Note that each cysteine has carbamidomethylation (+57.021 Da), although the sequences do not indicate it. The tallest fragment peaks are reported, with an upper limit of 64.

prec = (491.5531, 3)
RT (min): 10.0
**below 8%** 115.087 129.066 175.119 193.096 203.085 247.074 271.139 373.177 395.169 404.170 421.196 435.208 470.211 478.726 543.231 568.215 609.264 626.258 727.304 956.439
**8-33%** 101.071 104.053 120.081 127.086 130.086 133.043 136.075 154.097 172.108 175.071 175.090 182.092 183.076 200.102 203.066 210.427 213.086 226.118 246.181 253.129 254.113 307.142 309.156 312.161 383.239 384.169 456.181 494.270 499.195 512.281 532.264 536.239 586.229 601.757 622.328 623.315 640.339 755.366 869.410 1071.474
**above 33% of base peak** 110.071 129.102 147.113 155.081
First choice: QAAMDSNDQEHVK (confident, 99%)
Mods: none
Formula: C58H93N19O24S
Precursor mass error: +0.9 ppm
Cleavages seen: 11 of 12
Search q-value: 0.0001
Precursor neutral mass: 1471.637 Da
Fragment matches:
147.11,y1
246.18,y2
383.24,y3
512.28,y4
640.34,y5
755.37,y6
869.41,y7
435.21,y7++
956.44,y8
478.73,y8++
1071.47,y9
536.24,y9++
601.76,y10++
200.10,b2
271.14,b3
129.10,y1-H2O
130.09,y1-NH3
494.27,y4-H2O
622.33,y5-H2O
623.32,y5-NH3
312.16,y5-NH3++
470.21,y8-NH3++
182.09,b2-H2O
183.08,b2-NH3
253.13,b3-H2O
254.11,b3-NH3
384.17,b4-H2O
499.20,b5-H2O
586.23,b6-H2O
101.07,a1
172.11,a2
175.07,DS-CO internal
175.09,AM-CO internal
203.07,DS internal
203.09,AM internal
247.07,MD internal
395.17,QEH internal
104.05,immonium M
110.07,immonium H

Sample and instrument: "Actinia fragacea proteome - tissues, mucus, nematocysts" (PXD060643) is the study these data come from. Material from Actinia fragacea was analysed. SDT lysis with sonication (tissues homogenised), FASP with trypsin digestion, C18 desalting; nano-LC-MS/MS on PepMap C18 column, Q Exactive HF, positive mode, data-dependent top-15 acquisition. Recorded for this sample: material: nematocysts; extract: SDT buffer protein extract, trypsin digest. Digestion protease: trypsin. Measured on Q Exactive HF.